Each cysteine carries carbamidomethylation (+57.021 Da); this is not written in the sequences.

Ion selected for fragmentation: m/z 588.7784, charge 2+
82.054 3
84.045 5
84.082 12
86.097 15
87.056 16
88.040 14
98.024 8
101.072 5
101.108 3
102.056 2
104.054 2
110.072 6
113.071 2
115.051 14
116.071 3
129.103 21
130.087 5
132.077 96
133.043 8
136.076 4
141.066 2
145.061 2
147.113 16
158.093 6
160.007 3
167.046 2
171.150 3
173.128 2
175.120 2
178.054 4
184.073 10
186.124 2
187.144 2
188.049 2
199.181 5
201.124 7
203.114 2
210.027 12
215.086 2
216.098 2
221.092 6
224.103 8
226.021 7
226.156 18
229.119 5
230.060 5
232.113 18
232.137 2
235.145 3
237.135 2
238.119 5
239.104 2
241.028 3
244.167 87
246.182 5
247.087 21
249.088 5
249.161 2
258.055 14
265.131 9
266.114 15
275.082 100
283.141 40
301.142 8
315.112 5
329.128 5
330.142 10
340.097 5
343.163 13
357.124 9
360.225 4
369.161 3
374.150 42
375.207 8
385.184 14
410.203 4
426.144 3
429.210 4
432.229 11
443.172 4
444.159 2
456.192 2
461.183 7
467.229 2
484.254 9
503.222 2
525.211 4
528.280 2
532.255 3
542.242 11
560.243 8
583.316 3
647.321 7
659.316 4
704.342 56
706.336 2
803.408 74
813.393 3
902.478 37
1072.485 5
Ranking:
* NCVVGSQGMPK (high)
PTMs: only the fixed ones
Mass error: -0.4 ppm
Matched intensity: 54%
From protein: T-complex protein 1 subunit alpha (Tcp1, P11983)
Species: Mus musculus
Observed mass: 1175.542 Da
Residues the ladder does not order: N1-C2, S6-Q7
Fragment matches: 84.045 = immonium Q-17, 84.082 = immonium K-17, 87.056 = a1, 101.072 = immonium Q, 101.108 = immonium K, 104.054 = immonium M, 129.103 = y1-18, 130.087 = y1-17, 133.043 = immonium C(cam), 145.061 = int(GS), 147.113 = y1, 216.098 = int(SQ), 226.156 = y2-18, 244.167 = y2, 247.087 = a2, 258.055 = b2-17, 275.082 = b2, 330.142 = int(GSQG), 357.124 = b3-17, 374.150 = b3, 375.207 = y3, 432.229 = y4, 456.192 = b4-17, 647.321 = y6, 704.342 = y7, 803.408 = y8, 902.478 = y9

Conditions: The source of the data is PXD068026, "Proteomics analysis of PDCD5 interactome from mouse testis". Sample origin: Mus musculus. Recorded for this sample: material: testis; genotype: wild type; extract: PDCD5 immunoprecipitate. The enzyme used for digestion was trypsin. Which instrument? Q Exactive Plus. Peaks come from MaxQuant's processed lists, in which most multiply charged fragments are given as 1+.